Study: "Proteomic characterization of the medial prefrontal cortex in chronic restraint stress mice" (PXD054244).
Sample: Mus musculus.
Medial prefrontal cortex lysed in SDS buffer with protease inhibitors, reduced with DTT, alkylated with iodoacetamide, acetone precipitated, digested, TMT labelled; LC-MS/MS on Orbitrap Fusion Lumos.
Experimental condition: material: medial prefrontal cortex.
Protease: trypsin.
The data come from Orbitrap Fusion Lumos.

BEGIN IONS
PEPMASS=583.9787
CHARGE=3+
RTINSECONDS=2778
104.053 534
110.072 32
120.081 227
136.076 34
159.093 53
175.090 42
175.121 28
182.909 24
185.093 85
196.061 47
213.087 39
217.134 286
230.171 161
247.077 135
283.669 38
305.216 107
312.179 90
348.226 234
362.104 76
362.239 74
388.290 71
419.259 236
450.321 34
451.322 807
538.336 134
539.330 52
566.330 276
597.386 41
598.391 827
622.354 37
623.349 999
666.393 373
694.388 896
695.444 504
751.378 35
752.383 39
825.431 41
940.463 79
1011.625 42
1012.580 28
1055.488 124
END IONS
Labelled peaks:
imm M 104.053
imm F 120.081
internal DP-CO 185.093
internal DP 213.087
internal MD 247.077
cleaved tag 305.216
y3^2 348.226
internal MDD 362.104
b1 362.239
b2 419.259
y1 451.322
a3 538.336
b3 566.330
y2 598.391
b4 623.349
a5 666.393
b5 694.388
y3 695.444
b6 825.431
b7 940.463
b8 1055.488
Top candidate: [TMTpro]-GGFGAMDDPFK[TMTpro]
Confidence: 99%
PTMs: a TMTpro tag on the N-terminus and a TMTpro tag on K11
Bond coverage: 10 of 10
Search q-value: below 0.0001
From protein: Epidermal growth factor receptor substrate 15-like 1 (Eps15l1, Q60902)
Taxon: Mus musculus
Measured neutral mass: 1748.914 Da
Order taken from the database: none